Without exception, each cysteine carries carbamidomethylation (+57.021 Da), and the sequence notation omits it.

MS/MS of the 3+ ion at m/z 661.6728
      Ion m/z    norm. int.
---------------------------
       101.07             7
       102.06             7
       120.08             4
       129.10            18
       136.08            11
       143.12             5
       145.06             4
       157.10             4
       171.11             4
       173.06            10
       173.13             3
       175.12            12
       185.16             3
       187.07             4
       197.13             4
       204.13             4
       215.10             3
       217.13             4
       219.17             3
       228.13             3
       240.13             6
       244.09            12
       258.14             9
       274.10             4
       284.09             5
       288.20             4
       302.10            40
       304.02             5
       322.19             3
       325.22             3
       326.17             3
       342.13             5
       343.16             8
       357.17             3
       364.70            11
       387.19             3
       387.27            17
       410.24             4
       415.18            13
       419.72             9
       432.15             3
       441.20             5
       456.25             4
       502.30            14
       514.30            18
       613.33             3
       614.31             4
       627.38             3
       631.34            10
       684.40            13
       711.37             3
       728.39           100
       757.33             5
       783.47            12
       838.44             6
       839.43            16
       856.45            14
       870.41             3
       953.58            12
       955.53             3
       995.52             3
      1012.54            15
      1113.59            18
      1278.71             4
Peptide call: N[Deamidated]GEIVDQITGVQPEDVIR
Probability correct: 98%
Mods: deamidation on N1; Calculated mass: 1981.9956 Da; Mass error: +0.5 ppm; Explained intensity: 77%; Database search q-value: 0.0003; From protein: Thioredoxin (trxA_2, A0AAI8QGS0); Position in protein: 81-98; Protein's organism: Helicobacter cinaedi; Residues whose order the peaks leave open: N1-G2, V5-Q7, G10-V11
Fragment annotation: 728.39 y6 | 302.10 b3 | 129.10 internal-GV-CO | 1113.59 y10 | 387.27 y3 | 839.43 y7-NH3 | 1012.54 y9 | 856.45 y7 | 502.30 y4 | 415.18 b4 | 244.09 internal-DQ | 175.12 y1 | 364.70 y6++ | 173.06 b2 | 631.34 y5 | 258.14 internal-TGV | 419.72 y7-H2O++ | 343.16 internal-VDQ | 102.06 Imm-E | 101.07 Imm-Q | 240.13 internal-TGV-H2O | 838.44 y7-H2O | 441.20 internal-PEDV | 757.33 b7 | 342.13 internal-PED | 284.09 b3-H2O | 274.10 a3 | 288.20 y2 | 187.07 internal-GE | 145.06 a2 | 456.25 internal-IVDQ | 157.10 internal-GV | 614.31 y5-NH3 | 228.13 internal-VQ | 357.17 internal-DQI | 711.37 y6-NH3 | 870.41 b8 | 995.52 y9-NH3 | 387.19 a4 | 613.33 y5-H2O | 215.10 internal-VD

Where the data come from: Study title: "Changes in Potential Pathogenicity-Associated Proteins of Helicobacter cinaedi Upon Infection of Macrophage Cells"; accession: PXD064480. The biological source of the sample is Helicobacter cinaedi CCUG 18818 = ATCC BAA-847. Sample conditions: strain: ATCC BAA-847. Peptides were generated by digestion with trypsin. Instrument = Q Exactive HF.